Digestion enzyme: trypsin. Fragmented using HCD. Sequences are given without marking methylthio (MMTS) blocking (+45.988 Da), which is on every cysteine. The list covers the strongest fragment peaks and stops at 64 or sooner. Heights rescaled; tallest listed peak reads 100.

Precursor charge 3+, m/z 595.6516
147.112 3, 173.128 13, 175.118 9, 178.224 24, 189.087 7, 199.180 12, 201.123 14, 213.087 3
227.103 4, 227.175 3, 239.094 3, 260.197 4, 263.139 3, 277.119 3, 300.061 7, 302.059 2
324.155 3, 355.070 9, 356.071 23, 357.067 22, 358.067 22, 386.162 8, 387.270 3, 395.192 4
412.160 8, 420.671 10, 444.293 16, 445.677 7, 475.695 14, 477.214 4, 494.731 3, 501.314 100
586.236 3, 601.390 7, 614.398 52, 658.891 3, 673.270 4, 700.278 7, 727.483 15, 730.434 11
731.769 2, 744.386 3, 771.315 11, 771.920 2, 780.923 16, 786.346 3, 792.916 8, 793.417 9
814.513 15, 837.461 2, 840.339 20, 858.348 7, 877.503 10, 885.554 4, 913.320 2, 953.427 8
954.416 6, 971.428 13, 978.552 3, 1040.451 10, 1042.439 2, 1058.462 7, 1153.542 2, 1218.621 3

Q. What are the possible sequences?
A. LSPPECLNASLLGGVLR, near certain

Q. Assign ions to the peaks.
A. a2 173.13; y1 175.12; int(LL-CO) 199.18; b2 201.12; int(PE) 227.10; int(LL) 227.18; int(PPE) 324.16; y3 387.27; y4 444.29; y5 501.31; int(PPECL) 586.24; y6 614.40; b6 673.27; int(PPECLN) 700.28; y7 727.48; y14++ 744.39; b7 786.35; y15++ 792.92; y15++ isotope 793.42; y8 814.51; y9 885.55; b9-H2O 953.43; b9-NH3 954.42; b9 971.43; b10-H2O 1040.45; b10 1058.46; b11-H2O 1153.54

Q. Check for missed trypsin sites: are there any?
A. The peptide contains none.

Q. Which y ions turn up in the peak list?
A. y1, y3, y4, y5, y6, y7, y8, y9, y14 and y15.

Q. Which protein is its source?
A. Transcription factor AP-2-epsilon (Tfap2e, Q6VUP9), residues 245 to 261 (not unique: other genes encoding it, 3).